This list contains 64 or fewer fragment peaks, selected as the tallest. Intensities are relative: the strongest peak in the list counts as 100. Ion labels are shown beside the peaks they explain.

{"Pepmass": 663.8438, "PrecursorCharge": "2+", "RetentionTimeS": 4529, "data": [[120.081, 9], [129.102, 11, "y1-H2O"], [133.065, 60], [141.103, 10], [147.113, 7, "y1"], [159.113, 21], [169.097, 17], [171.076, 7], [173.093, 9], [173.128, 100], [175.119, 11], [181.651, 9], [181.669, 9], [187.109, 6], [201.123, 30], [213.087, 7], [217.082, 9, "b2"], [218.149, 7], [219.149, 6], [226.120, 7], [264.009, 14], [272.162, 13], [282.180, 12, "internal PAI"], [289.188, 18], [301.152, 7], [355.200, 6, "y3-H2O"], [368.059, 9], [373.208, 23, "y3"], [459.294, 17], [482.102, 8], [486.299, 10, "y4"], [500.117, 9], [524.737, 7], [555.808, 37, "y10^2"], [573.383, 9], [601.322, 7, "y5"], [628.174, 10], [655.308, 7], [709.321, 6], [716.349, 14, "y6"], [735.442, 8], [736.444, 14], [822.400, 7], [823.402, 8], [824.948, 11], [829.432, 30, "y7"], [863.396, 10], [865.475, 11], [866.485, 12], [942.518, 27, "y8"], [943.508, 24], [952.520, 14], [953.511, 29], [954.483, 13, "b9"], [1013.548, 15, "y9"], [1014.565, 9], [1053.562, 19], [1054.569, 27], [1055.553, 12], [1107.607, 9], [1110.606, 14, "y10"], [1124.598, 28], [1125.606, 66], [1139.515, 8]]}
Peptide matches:
#1 TDPAIIDDLPEK, very strong, 99%
Modified residues: none
Calculated mass: 1325.6715 Da
Intensity explained: 23%
Neutral mass: 1325.673 Da
Residues the ladder does not order: T1-D2, P10-E11
Further peaks fit a co-eluting peptide: SIATSEYLGIAAK, charge 2, m/z 662.36; its peaks: 201.123 = b2 | 218.149 = y2 | 272.162 = b3 | 289.188 = y3 | 459.294 = y5 | 735.442 = y7

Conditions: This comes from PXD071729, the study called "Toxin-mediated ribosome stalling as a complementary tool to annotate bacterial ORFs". The biological source of the sample is Mycobacterium tuberculosis H37Rv. The protease here was trypsin. Acquired on Orbitrap Eclipse.